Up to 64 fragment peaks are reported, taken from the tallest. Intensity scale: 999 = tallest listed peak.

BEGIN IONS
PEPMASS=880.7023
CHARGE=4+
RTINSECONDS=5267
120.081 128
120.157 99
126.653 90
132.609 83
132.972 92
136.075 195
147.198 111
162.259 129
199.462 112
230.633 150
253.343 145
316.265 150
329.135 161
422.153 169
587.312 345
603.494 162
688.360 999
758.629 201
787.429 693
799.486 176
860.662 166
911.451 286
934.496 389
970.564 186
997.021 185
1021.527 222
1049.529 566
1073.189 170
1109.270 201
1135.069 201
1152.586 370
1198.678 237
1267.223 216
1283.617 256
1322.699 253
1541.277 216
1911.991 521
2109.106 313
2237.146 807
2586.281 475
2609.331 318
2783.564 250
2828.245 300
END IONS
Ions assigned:
587.312,y5+
688.360,y6+
787.429,y7+
934.496,y8+
1049.529,y9+
1283.617,y11+
1135.069,y21++
2609.331,y25+
911.451,b8+
1152.586,b11+
1322.699,b13+
1911.991,b19+
2237.146,b22+
2586.281,b25+
120.081,F immonium
136.075,Y immonium
Top candidate: LMVDMAHIAGLVAAGLHPNPVEYADFVTTTTHK (90%)
Modifications: none
Calculated mass: 3518.7690 Da
Intensity explained: 59%
Backbone bonds with an ion: 11 of 32
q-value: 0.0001
Organism: Staphylococcus aureus
Stretches of unproven order: L1-I8, A9-L11, A14-N19, P20-E22, Y23-A24, T29-K33

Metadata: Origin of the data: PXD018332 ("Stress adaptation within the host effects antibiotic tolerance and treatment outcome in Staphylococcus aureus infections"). Taxon: Staphylococcus aureus. Peptides were produced with trypsin as the protease. The instrument was Q Exactive.